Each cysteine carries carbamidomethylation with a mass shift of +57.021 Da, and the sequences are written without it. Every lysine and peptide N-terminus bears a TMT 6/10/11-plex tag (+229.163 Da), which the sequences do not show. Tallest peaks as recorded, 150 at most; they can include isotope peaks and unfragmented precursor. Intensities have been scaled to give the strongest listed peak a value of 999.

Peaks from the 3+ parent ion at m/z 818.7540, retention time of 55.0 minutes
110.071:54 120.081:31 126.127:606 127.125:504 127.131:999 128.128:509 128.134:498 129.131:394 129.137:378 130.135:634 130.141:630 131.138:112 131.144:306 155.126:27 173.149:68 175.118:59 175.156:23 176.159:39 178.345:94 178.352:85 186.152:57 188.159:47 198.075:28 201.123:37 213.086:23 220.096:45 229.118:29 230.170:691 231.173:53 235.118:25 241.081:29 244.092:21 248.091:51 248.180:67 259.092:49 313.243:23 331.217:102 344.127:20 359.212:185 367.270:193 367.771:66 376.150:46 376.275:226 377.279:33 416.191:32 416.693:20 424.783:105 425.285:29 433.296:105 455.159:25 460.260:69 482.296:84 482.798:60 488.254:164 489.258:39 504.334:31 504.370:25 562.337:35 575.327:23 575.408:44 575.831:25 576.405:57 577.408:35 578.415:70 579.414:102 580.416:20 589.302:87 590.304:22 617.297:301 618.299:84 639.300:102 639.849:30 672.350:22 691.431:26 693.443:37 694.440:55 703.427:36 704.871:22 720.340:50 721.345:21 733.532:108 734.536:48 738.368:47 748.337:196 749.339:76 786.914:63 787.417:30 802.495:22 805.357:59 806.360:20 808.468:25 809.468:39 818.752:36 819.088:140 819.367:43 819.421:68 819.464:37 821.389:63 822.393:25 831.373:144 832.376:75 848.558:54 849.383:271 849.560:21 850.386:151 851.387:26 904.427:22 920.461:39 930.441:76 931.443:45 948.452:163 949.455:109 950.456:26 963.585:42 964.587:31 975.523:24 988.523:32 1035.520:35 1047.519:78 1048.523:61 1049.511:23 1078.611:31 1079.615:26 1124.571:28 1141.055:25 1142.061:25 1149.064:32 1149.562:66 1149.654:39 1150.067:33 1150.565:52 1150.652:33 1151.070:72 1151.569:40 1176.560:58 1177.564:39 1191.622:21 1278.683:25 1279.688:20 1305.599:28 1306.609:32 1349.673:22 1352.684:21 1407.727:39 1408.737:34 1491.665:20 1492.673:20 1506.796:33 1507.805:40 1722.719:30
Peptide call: EEEMTVVEEADDDKK [near certain]
Mods: only the fixed ones | Elemental formula: C95[13C]12H175N20[15N]3O39S | Monoisotopic mass: 2453.2452 Da | Mass error: -2.0 ppm | Intensity explained: 78% | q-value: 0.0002 | Protein: Beta-catenin-like protein 1 (CTNNBL1, Q8WYA6) | Position in protein: 43-57 | Measured neutral mass: 2453.240 Da
Fragment matches: y1 376.275, y2 733.532, y2²⁺ 367.270, y3 848.558, y3²⁺ 424.783, y4 963.585, y4²⁺ 482.296, y5 1078.611, y6 1149.654, y6²⁺ 575.327, y7 1278.683, y7²⁺ 639.849, y8 1407.727, y9 1506.796, b1 359.212, b2 488.254, b3 617.297, b4 748.337, b5 849.383, b6 948.452, b7 1047.519, b8 1176.560, b9 1305.599, b11 1491.665, b5-H2O 831.373, b6-H2O 930.441, a1 331.217, a2 460.260, a3 589.302, a4 720.340, a5 821.389, a6 920.461, precursor³⁺ 818.752, TV internal 201.123, VE internal 229.118, EE-H2O internal 241.081, EE internal 259.092, cleaved tag 230.170, reporter 126.127, reporter 127.125, reporter 127.131, reporter 128.128, reporter 128.134, reporter 129.131, reporter 129.137, reporter 130.135, reporter 130.141, reporter 131.138, reporter 131.144, cleaved tag+i 231.173, y2²⁺+i 367.771, y1+i 377.279, y3²⁺+i 425.285, y4²⁺+i 482.798, b2+i 489.258, y6²⁺+i 575.831, a3+i 590.304, b3+i 618.299, a4+i 721.345, y2+i 734.536, b4+i 749.339, a5+i 822.393, b5-H2O+i 832.376, y3+i 849.560, b5+i 850.386, b5+2i 851.387, b6-H2O+i 931.443, b6+i 949.455, b6+2i 950.456, y4+i 964.587, b7+i 1048.523, y5+i 1079.615, y6+i 1150.652, b8+i 1177.564, y7+i 1279.688, b9+i 1306.609, y8+i 1408.737, b11+i 1492.673, y9+i 1507.805

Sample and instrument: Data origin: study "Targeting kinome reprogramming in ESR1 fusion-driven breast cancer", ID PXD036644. Species in the dataset: Homo sapiens and Mus musculus. The enzyme used for digestion was trypsin. Spectra from LTQ Orbitrap, fragmentation method HCD.